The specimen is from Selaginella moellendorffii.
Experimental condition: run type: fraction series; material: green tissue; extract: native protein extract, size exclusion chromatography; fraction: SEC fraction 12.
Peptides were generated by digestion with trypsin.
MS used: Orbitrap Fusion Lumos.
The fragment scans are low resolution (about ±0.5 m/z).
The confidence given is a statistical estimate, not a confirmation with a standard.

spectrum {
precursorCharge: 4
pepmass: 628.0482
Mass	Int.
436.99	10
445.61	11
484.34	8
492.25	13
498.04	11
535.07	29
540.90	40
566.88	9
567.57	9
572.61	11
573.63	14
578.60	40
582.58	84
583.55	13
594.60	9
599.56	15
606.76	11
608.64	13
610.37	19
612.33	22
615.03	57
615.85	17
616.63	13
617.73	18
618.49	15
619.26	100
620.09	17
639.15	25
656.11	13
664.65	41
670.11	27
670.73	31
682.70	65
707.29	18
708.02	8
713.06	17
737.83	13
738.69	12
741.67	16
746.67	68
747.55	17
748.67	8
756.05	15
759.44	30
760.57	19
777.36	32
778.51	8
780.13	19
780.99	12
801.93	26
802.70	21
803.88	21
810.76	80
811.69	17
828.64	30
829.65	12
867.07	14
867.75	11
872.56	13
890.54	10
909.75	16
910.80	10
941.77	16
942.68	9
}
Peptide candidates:
1. EDEQQFLQQSLGESQDKEDKK (prob. 99%)
Modified residues: none
Theoretical neutral mass: 2508.1616 Da
Backbone bonds with an ion: 7 of 20
Matched peaks:
540.90 → y14 3+
578.60 → y15 3+
582.58 → y10 2+
639.15 → y11 2+
682.70 → y12 2+
746.67 → y13 2+
777.36 → b6
778.51 → b6 isotope
810.76 → y14 2+ or b14 2+
867.07 → y15 2+
890.54 → y7